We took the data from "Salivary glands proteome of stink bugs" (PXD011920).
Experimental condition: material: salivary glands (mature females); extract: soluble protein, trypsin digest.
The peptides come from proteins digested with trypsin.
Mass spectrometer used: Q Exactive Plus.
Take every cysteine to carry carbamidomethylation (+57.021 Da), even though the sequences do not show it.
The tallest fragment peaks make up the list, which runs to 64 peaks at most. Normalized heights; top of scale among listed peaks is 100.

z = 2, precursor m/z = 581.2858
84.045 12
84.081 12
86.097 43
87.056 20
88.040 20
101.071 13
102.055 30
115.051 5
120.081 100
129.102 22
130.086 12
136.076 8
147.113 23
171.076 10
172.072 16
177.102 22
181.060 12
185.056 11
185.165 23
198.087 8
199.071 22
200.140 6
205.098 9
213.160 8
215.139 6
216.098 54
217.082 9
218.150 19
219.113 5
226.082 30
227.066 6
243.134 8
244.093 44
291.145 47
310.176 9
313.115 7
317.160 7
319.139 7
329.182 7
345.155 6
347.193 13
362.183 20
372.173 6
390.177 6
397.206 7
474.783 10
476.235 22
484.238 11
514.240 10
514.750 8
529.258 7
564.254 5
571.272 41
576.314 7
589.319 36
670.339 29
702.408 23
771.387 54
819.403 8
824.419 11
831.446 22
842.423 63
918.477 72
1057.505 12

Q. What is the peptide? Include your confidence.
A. NESEILEEAK
ID confidence: 0.99

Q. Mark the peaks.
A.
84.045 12 imm(E-H2O)
84.081 12 imm(K-NH3)
86.097 43 imm(L/I)
87.056 20 a1+
88.040 20 ?
101.071 13 ?
102.055 30 imm(E)
115.051 5 ?
120.081 100 ?
129.102 22 y1-H2O+
130.086 12 y1-NH3+
136.076 8 ?
147.113 23 y1+
171.076 10 ?
172.072 16 ?
177.102 22 ?
181.060 12 ?
185.056 11 ?
185.165 23 ?
198.087 8 ?
199.071 22 ?
200.140 6 y2-H2O+
205.098 9 ?
213.160 8 ?
215.139 6 ?
216.098 54 a2+
217.082 9 ?
218.150 19 y2+
219.113 5 ?
226.082 30 b2-H2O+
227.066 6 b2-NH3+
243.134 8 ?
244.093 44 b2+
291.145 47 ?
310.176 9 ?
313.115 7 b3-H2O+
317.160 7 ?
319.139 7 ?
329.182 7 y3-H2O+
345.155 6 ?
347.193 13 y3+
362.183 20 ?
372.173 6 ?
390.177 6 ?
397.206 7 ?
474.783 10 ?
476.235 22 y4+
484.238 11 ?
514.240 10 ?
514.750 8 ?
529.258 7 ?
564.254 5 ?
571.272 41 ?
576.314 7 ?
589.319 36 y5+
670.339 29 ?
702.408 23 y6+
771.387 54 ?
819.403 8 ?
824.419 11 ?
831.446 22 y7+
842.423 63 ?
918.477 72 y8+
1057.505 12 ?

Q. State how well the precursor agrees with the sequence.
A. The calculated m/z is 581.2853, so the error is +0.8 ppm.

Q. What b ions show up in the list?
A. b2.

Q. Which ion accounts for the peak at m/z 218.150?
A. Peak at m/z 218.150, assigned y2+: the last 2 residues (AK), charge 1+.

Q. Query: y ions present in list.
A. y1, y2, y3, y4, y5, y6, y7 and y8.